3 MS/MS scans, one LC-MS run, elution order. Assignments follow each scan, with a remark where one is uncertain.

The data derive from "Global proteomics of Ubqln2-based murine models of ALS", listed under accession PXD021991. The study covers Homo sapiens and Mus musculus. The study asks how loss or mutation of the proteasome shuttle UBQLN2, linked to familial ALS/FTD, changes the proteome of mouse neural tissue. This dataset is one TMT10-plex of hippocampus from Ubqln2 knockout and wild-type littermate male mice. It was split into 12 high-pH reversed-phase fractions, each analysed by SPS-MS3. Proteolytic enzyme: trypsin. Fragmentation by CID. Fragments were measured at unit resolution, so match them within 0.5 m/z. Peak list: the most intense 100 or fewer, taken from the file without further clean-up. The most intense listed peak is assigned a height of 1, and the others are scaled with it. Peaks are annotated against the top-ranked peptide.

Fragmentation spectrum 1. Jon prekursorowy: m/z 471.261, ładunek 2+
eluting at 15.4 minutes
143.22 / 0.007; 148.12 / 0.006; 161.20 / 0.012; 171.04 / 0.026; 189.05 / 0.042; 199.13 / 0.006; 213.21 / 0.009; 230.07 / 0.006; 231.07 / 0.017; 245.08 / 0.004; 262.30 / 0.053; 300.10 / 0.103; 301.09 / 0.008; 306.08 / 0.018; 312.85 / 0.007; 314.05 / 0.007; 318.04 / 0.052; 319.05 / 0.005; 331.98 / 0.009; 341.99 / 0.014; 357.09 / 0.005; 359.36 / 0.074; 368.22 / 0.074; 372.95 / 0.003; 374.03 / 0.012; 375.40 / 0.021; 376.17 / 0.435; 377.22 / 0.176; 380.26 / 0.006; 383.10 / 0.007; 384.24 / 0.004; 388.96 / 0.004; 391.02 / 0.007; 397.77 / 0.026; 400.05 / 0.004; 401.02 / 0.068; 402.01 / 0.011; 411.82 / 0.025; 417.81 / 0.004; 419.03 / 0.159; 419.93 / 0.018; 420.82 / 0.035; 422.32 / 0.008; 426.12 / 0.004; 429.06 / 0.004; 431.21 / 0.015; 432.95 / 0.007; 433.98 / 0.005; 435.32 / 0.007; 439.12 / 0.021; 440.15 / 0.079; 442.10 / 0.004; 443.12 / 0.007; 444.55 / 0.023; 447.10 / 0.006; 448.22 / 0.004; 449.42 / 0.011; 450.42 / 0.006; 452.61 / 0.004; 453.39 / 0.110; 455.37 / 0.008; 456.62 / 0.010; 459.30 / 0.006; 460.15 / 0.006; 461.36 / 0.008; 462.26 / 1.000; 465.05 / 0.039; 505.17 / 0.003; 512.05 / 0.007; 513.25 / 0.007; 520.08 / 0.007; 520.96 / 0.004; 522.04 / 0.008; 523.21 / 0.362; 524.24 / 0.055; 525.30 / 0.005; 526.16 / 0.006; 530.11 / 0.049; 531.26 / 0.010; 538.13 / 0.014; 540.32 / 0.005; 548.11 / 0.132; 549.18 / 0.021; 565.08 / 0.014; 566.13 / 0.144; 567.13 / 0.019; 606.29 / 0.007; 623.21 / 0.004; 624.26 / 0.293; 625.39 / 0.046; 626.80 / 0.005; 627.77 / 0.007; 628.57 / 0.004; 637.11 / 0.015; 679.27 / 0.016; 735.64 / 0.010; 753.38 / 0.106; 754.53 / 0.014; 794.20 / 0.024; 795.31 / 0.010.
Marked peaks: no assignments
Putative IDs: unidentified

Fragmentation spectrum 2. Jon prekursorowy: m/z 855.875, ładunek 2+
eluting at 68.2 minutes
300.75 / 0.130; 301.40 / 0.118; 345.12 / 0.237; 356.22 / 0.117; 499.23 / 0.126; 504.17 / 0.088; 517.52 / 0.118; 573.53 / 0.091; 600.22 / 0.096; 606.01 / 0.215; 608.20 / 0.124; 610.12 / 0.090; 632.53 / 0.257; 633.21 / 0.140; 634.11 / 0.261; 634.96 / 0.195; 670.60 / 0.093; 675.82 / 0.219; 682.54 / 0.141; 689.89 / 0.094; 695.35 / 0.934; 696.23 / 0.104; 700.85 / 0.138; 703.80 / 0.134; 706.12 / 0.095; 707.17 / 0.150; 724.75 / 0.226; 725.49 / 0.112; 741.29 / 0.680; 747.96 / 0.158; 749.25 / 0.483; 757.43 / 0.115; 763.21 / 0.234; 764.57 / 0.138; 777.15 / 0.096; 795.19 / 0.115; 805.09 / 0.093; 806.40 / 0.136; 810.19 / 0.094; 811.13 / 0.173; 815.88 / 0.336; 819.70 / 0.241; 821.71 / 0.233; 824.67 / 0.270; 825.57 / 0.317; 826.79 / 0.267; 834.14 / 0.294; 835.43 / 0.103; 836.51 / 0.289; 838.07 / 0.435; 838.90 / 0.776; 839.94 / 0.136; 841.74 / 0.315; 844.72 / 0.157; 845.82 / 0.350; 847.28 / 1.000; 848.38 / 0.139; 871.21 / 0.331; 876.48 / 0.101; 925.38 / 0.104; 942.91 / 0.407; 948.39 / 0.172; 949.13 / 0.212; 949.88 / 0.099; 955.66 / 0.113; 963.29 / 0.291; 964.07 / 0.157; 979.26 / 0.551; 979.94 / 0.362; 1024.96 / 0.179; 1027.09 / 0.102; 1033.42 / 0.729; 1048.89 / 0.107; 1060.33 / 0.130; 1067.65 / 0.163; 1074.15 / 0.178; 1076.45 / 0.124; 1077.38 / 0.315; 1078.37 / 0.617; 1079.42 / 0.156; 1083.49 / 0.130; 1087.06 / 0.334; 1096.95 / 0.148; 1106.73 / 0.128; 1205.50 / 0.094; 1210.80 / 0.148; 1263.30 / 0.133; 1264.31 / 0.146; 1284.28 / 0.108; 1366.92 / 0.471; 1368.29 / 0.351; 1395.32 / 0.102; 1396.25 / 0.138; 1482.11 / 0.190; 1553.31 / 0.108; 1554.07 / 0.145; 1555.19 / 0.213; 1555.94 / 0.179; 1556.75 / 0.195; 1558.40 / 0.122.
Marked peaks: no assignments
Putative IDs: none found

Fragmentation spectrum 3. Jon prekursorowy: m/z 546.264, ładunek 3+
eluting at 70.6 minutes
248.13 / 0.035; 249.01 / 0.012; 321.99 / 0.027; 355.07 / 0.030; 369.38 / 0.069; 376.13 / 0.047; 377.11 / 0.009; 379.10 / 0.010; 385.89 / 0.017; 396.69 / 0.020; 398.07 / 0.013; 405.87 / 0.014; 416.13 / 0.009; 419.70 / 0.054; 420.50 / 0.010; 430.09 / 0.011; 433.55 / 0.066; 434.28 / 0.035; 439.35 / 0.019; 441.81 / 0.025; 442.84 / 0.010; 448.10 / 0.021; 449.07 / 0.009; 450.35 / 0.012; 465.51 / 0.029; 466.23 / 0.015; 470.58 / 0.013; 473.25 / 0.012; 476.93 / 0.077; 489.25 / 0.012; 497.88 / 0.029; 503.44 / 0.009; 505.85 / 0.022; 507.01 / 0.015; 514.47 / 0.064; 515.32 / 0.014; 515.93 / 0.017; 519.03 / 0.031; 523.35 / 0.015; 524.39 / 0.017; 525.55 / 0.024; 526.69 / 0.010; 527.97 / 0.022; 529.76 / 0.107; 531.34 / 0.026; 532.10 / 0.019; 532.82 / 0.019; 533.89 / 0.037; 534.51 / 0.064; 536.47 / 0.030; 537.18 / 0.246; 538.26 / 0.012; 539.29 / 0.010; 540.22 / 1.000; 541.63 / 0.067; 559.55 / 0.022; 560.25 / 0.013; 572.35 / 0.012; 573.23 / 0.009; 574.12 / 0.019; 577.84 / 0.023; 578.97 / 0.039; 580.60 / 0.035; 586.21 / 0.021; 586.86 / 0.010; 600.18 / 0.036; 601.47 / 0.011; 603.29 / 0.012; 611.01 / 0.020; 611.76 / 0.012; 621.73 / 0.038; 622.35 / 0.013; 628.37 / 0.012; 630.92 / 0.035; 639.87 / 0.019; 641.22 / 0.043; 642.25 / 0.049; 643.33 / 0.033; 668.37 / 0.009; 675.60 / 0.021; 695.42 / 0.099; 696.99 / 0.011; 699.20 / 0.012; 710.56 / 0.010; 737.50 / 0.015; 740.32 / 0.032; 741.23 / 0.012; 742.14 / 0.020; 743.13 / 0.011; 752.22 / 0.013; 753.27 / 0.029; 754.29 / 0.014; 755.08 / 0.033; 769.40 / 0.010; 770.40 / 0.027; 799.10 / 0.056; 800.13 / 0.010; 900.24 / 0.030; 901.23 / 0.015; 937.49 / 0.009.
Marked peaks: no assignments
Putative IDs: no confident match